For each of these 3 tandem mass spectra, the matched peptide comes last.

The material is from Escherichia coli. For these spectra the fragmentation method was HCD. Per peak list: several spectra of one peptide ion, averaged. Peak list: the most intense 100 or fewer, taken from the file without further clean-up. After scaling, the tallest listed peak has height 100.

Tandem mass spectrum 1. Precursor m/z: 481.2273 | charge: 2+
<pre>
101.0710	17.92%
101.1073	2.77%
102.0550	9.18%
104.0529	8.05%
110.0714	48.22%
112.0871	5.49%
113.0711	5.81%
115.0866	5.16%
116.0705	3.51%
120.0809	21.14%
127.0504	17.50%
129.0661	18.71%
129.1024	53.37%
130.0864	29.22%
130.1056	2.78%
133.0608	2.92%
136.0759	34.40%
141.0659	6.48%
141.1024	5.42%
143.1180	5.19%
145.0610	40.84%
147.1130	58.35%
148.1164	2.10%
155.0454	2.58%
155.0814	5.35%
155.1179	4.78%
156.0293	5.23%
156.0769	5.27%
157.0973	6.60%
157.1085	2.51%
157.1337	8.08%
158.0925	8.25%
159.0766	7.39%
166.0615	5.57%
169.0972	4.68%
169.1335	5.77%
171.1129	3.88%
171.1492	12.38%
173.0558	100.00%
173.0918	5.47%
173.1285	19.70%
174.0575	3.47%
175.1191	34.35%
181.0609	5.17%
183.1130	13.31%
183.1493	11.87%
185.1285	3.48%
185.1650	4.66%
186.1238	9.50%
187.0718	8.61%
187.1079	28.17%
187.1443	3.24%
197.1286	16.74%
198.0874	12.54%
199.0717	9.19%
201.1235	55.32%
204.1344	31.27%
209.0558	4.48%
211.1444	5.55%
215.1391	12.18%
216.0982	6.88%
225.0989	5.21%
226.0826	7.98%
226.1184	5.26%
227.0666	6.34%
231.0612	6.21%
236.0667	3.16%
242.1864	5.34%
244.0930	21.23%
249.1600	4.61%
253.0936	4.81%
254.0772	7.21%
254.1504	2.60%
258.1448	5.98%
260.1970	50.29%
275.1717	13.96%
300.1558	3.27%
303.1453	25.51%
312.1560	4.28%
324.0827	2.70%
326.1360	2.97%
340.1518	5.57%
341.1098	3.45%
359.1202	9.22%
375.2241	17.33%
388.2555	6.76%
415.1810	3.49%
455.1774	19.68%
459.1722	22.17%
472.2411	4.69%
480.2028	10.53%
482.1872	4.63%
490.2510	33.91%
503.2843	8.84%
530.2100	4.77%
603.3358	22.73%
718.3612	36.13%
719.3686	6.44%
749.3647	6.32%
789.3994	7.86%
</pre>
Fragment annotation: 147.1130 y1, 260.1970 y2, 375.2241 y3, 490.2510 y4, 603.3358 y5, 718.3612 y6, 789.3994 y7, 173.0558 b2, 244.0930 b3, 359.1202 b4, 129.1024 y1-H2O, 130.0864 y1-NH3, 242.1864 y2-H2O, 472.2411 y4-H2O, 155.0454 b2-H2O, 226.0826 b3-H2O, 341.1098 b4-H2O, 145.0610 a2, 216.0982 a3, 300.1558 int ADI, 415.1810 int ADID, 459.1722 int DIDD, 101.1073 imm. K, 130.1056 y1-H2O isotope, 148.1164 y1 isotope, 174.0575 b2 isotope, 719.3686 y6 isotope
Ranked matches: {"DGADIDDLK": "secure, 99%"}
Protein match: Large ribosomal subunit protein uL22 (rplV, P61175); Order not fixed by the main ion series: D1-G2

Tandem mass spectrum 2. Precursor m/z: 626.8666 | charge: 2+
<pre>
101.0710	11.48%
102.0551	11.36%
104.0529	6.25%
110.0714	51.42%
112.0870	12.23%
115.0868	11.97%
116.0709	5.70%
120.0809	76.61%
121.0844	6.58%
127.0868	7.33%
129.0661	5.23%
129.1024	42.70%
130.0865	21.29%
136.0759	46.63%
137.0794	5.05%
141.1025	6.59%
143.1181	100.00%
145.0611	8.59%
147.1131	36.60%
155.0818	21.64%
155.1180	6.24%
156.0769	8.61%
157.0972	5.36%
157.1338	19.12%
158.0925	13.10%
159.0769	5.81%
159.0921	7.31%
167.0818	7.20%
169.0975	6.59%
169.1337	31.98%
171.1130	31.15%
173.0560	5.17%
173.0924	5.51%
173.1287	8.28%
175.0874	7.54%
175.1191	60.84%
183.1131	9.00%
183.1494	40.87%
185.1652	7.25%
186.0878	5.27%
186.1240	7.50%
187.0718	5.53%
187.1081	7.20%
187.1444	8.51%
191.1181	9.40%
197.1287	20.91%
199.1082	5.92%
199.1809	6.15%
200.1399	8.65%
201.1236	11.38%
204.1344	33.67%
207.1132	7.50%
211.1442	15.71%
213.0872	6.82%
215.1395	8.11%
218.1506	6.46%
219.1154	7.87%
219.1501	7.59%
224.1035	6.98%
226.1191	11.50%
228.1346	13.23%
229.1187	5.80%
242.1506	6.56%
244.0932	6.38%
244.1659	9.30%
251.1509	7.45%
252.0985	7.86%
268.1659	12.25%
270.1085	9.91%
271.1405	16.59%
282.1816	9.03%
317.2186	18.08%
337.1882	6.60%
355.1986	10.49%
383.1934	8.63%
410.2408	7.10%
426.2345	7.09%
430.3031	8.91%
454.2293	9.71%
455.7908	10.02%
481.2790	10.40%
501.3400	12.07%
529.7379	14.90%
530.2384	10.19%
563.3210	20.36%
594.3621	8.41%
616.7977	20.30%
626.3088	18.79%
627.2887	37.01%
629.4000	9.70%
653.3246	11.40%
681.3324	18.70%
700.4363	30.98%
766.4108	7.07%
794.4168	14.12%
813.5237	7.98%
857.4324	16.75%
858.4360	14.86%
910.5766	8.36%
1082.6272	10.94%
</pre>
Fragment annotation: 147.1131 y1, 204.1344 y2, 317.2186 y3, 430.3031 y4, 501.3400 y5, 629.4000 y6, 700.4363 y7, 813.5237 y8, 910.5766 y9, 455.7908 y9++, 1082.6272 y11, 171.1130 b2, 129.1024 y1-H2O, 130.0865 y1-NH3, 186.1240 y2-H2O, 187.1081 y2-NH3, 143.1181 a2, 268.1659 int GPI, 270.1085 int N(+0.98)GP, 271.1405 int AQA, 282.1816 int PIA, 383.1934 int N(+0.98)GPI, 410.2408 int PIAQ, 481.2790 int PIAQA, 594.3621 int PIAQAL, 101.0710 imm. Q
Ranked matches: {"AVN(+0.98)GPIAQALIGK": "secure, 99%"}
Protein match: Enolase (eno, P0A6P9); Order not fixed by the main ion series: A1-V2, N3-G4

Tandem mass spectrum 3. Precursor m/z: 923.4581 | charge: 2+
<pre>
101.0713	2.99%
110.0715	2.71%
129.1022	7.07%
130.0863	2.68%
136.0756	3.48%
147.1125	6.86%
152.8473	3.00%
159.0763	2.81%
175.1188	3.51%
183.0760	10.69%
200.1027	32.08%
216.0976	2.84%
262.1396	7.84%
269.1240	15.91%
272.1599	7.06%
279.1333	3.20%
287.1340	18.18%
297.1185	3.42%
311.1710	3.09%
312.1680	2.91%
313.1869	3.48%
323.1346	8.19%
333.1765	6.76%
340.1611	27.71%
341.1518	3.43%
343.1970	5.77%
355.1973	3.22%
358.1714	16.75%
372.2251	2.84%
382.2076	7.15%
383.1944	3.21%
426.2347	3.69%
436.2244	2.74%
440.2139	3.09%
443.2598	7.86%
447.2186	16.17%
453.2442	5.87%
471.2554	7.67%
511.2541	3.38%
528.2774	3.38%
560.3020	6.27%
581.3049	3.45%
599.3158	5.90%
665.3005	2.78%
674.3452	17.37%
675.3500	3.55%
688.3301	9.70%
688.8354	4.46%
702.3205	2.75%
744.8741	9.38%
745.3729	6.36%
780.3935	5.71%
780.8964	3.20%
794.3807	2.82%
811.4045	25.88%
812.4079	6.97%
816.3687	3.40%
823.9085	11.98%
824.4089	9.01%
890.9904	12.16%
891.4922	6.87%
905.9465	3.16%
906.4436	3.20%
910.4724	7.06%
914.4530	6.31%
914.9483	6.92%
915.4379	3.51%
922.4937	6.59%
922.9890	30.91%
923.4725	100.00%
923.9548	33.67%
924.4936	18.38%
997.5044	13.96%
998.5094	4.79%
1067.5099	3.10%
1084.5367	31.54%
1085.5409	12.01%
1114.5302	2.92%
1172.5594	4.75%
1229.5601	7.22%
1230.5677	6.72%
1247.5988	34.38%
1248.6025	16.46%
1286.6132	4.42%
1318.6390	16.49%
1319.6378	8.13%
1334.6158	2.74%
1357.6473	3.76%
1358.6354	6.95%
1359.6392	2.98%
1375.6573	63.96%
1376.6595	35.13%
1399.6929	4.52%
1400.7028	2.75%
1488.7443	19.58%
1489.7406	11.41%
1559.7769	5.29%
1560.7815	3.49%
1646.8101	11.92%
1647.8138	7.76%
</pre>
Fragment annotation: 147.1125 y1, 262.1396 y2, 333.1765 y3, 447.2186 y4, 560.3020 y5, 674.3452 y6, 811.4045 y7, 910.4724 y8, 997.5044 y9, 1084.5367 y10, 1247.5988 y11, 1318.6390 y12, 1375.6573 y13, 688.3301 y13++, 1488.7443 y14, 744.8741 y14++, 1559.7769 y15, 780.3935 y15++, 1646.8101 y16, 823.9085 y16++, 200.1027 b2, 287.1340 b3, 358.1714 b4, 471.2554 b5, 528.2774 b6, 599.3158 b7, 1172.5594 b12, 1286.6132 b13, 1399.6929 b14, 129.1022 y1-H2O, 130.0863 y1-NH3, 794.3807 y7-NH3, 1067.5099 y10-NH3, 1357.6473 y13-H2O, 1358.6354 y13-NH3, 183.0760 b2-NH3, 269.1240 b3-H2O, 340.1611 b4-H2O, 453.2442 b5-H2O, 511.2541 b6-NH3, 581.3049 b7-H2O, 443.2598 a5, 914.4530 parent-H2O++, 159.0763 int SA, 216.0976 int QS, 272.1599 int SAL, 313.1869 int ALGA, 101.0713 imm. Q, 110.0715 imm. H, 136.0756 imm. Y, 675.3500 y6 isotope, 688.8354 y13++ isotope, 745.3729 y14++ isotope, 780.8964 y15++ isotope, 812.4079 y7 isotope, 824.4089 y16++ isotope, 914.9483 parent-H2O++ isotope, 915.4379 parent-H2O++ 2nd isotope, 998.5094 y9 isotope, 1085.5409 y10 isotope, 1248.6025 y11 isotope, 1319.6378 y12 isotope, 1359.6392 y13-NH3 isotope, 1376.6595 y13 isotope, 1400.7028 b14 isotope, 1489.7406 y14 isotope, 1560.7815 y15 isotope, 1647.8138 y16 isotope
Ranked matches: {"AQSALGAYSSVHNINADK": "secure, 99%"}
Order not fixed by the main ion series: A1-Q2